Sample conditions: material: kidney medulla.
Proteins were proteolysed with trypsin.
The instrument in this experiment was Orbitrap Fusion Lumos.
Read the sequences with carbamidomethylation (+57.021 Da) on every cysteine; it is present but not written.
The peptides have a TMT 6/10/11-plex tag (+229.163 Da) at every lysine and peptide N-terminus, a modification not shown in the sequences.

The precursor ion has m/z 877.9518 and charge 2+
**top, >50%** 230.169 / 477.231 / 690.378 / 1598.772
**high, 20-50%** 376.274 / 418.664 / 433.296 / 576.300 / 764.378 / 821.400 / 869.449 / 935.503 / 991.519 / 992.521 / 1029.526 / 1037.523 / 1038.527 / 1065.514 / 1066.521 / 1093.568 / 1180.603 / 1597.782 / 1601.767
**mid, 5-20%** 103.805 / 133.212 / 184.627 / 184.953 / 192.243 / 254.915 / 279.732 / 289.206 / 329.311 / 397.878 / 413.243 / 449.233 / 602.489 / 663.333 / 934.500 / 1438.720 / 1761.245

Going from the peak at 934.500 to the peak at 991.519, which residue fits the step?
Gap of 57.019 observed, consistent with residue mass 57.021 for glycine (G).

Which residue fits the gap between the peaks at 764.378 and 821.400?
Gap: 57.022 | Match: glycine (G) | Residue mass: 57.021

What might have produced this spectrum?
SCVSTGPFPCGK
Reliability: near certain
Not ruled out: none

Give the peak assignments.
230.169 tag ion
289.206 a1
376.274 y1
433.296 y2
449.233 a2
477.231 b2
576.300 b3
663.333 b4
690.378 y4
764.378 b5
821.400 b6
934.500 y6
991.519 y7
1037.523 a8
1065.514 b8

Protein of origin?
Coagulation factor X (F10, A0ABI7Y8P5), residues 163 to 174.

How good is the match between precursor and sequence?
The calculated value is m/z 877.9521, and the resulting error is -0.4 ppm.

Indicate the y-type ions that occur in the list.
y1, y2, y4, y6 and y7.